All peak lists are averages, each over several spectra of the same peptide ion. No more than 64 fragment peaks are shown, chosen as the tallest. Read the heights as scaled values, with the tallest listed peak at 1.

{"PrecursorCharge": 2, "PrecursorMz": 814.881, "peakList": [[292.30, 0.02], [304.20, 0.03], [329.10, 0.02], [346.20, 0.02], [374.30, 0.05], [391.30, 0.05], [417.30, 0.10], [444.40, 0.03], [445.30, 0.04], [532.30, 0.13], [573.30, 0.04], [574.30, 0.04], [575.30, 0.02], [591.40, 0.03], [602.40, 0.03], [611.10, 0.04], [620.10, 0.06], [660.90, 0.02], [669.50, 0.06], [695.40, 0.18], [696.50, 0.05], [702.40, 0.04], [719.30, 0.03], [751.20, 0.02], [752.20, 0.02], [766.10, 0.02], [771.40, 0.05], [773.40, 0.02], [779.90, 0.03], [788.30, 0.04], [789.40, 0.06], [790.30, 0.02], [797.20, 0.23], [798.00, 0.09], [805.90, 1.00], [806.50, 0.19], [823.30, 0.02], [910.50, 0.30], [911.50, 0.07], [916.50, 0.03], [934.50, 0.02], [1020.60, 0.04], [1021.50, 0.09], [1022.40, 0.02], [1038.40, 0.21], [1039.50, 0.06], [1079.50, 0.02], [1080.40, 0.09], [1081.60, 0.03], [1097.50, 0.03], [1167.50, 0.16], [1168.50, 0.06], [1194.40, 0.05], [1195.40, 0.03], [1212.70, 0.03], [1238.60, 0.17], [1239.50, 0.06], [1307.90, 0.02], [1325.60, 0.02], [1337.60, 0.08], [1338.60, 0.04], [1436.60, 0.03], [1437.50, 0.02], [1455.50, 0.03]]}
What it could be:
1. QYVAEQSQYDLER	99%
Mods: none; Chemical formula: C70H105N19O26; Monoisotopic mass: 1627.7478 Da; Share of listed intensity explained: 78%; Cleavages seen: 10 of 12; Species: Schizosaccharomyces pombe; Stretches of unproven order: Q1-Y2, E12-R13
Peak labels:
292.30: b2
304.20: y2
374.30: b3-NH3
391.30: b3
417.30: y3
444.40: b4-H2O
445.30: b4-NH3
532.30: y4
573.30: b5-H2O
591.40: b5
669.50: y11 2+
695.40: y5
696.50: y5 iso1
702.40: b6-NH3
719.30: b6
788.30: b7-H2O
789.40: b7-NH3
790.30: b7-NH3 iso1
805.90: p-H2O 2+
823.30: y6
910.50: y7
911.50: y7 iso1
916.50: b8-H2O
934.50: b8
1020.60: y8-H2O
1021.50: y8-NH3
1022.40: y8-NH3 iso1
1038.40: y8
1039.50: y8 iso1
1079.50: b9-H2O
1080.40: b9-NH3
1081.60: b9-NH3 iso1
1097.50: b9
1167.50: y9
1168.50: y9 iso1
1194.40: b10-H2O
1212.70: b10
1238.60: y10
1239.50: y10 iso1
1325.60: b11
1337.60: y11
1338.60: y11 iso1
1436.60: b12-H2O

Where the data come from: Sample source (organism): Schizosaccharomyces pombe. Which fragmentation method? CID. MS2 resolution: low (0.5 m/z tolerance).